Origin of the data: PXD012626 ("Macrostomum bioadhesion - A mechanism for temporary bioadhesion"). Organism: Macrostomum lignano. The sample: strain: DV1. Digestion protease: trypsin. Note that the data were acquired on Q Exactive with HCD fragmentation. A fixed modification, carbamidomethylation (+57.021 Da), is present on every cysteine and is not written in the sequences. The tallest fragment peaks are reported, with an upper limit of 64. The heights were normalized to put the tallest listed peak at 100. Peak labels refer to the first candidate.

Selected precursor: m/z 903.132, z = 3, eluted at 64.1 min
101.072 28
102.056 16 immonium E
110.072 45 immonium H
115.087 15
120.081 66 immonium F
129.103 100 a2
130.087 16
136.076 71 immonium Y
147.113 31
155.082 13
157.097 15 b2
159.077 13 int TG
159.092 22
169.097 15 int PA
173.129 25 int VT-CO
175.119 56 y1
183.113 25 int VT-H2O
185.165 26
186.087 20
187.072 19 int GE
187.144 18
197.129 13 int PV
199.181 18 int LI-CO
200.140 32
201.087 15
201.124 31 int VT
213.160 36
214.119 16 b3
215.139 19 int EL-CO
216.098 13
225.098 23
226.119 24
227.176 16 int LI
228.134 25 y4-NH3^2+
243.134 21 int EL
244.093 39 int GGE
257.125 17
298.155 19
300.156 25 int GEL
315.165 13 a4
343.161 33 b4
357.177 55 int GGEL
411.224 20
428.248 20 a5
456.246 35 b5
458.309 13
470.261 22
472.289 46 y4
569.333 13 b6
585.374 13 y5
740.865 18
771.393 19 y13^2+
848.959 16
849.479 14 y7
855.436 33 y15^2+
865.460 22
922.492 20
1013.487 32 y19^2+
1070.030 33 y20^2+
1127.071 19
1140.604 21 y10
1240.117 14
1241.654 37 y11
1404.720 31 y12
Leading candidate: VGGELILGGSDPAHYTGSFTYLPVTR
Confidence: 99%
Chemical formula: C123H187N31O38
Monoisotopic mass: 2706.3653 Da
Explained intensity: 68%
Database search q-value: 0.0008
Stretches of unproven order: V1-G2, G8-D11, P12-A13, G17-F19, T20-Y21, P23-T25